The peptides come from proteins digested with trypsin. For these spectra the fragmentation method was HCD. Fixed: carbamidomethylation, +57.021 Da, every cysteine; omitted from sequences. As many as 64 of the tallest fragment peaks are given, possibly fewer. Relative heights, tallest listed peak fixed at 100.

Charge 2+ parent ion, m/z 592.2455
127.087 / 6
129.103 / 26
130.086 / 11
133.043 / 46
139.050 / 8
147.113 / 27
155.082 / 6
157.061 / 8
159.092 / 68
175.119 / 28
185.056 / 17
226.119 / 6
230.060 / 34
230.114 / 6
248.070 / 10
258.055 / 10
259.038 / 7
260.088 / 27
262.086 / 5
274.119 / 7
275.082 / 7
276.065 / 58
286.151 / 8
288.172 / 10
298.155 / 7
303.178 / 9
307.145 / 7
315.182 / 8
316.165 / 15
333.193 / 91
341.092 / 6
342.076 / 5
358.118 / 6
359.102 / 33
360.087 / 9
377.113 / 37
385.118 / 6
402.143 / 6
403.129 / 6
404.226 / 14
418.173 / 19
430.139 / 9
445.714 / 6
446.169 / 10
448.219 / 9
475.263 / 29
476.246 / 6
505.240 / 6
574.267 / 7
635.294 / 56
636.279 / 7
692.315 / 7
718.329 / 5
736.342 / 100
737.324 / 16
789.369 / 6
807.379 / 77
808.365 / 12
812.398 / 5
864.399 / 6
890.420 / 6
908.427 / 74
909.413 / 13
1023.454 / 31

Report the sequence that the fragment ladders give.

The neutral mass of the precursor (m/z 592.2455, 2+) is 1182.476 Da.

For the y series, read from the C-terminus and start from water plus a proton (19.018):
y1 175.119: +156.101 = R
y2 303.178: +128.059 = Q
y3 404.226: +101.048 = T
y4 475.263: +71.037 = A
y5 635.294: +160.031 = C(+57.02)
y6 736.342: +101.048 = T
y7 807.379: +71.037 = A
y8 908.427: +101.048 = T
y9 1023.454: +115.027 = possibly D
The gap from the last y ion to the whole peptide (MH+) is 160.03, which corresponds to C(+57.02)

b ladder, starting at 1.007 for a proton, read from the N-terminus:
b2 276.065: +275.058 = a gap that may be C(+57.02) + D (this step gives no order)
b3 377.113: +101.048 = T

Result: C[gap 115.027]TATCATQR, incomplete where a mass is shown.

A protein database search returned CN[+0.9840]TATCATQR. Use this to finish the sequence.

N[+0.9840] weighs 115.027, for the gap of 115.027.
Its calculated mass is 1182.476 Da, and the precursor gives 1182.476.

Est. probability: 99%
Assignments: {"y1 +R": 175.119, "y2 +Q": 303.178, "y3 +T": 404.226, "y4 +A": 475.263, "y5 +C": 635.294, "y6 +T": 736.342, "y7 +A": 807.379, "y8 +T": 908.427, "y9 +N[+0.9840]": 1023.454, "b2 +CN[+0.9840]": 276.065, "b3 +T": 377.113, "y2-NH3": 286.151, "y6-H2O": 718.329, "y7-H2O": 789.369, "y8-H2O": 890.420, "y8-H2O++": 445.714, "b2-H2O": 258.055, "b2-NH3": 259.038, "b3-H2O": 359.102, "b3-NH3": 360.087, "b4-H2O": 430.139, "a1": 133.043, "a2": 248.070, "int. TQ": 230.114, "int. TC": 262.086}